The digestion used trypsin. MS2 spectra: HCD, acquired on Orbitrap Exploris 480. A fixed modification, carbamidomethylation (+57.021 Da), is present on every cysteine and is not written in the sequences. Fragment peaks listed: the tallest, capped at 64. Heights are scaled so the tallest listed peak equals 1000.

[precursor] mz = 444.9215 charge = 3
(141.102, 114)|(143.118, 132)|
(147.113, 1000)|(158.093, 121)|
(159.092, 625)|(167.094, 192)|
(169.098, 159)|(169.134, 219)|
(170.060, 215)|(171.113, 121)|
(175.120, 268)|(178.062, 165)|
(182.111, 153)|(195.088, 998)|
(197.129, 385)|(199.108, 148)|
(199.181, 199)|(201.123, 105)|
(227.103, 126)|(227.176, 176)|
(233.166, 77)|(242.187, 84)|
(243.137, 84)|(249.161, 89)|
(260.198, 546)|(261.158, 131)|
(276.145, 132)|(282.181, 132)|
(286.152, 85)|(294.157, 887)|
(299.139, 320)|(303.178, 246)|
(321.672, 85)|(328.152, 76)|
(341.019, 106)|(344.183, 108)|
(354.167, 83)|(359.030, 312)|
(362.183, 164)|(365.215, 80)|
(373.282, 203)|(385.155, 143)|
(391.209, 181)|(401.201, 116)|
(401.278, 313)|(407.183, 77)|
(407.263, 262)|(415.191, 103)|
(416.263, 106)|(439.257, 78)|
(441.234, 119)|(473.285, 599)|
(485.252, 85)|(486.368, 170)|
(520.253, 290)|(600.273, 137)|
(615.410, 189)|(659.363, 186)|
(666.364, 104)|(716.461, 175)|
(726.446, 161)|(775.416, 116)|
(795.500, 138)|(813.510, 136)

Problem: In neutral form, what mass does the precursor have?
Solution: 1331.743 Da, which is the difference m/z − 1.00728 multiplied by 3.

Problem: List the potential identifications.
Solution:
  GHVPEPTELLLK | very high

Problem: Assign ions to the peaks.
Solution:
y1: 147.113
a2: 167.094
VP-CO internal: 169.134
PT-CO internal: 171.113
b2: 195.088
VP internal: 197.129
PT internal: 199.108
LL-CO internal: 199.181
PE internal: 227.103
LL internal: 227.176
y2-H2O: 242.187
EL internal: 243.137
y2: 260.198
b3-H2O: 276.145
b3: 294.157
EPT internal: 328.152
TEL internal: 344.183
y3: 373.282
b4: 391.209
y7^2+: 407.263
PTEL internal: 441.234
y4: 486.368
b5: 520.253
y5: 615.410
y6: 716.461
y7-H2O: 795.500
y7: 813.510

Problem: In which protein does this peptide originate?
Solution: Glycogen [starch] synthase (A0A8R2R433), residues 423 to 434; number of other genes with the same peptide: 2.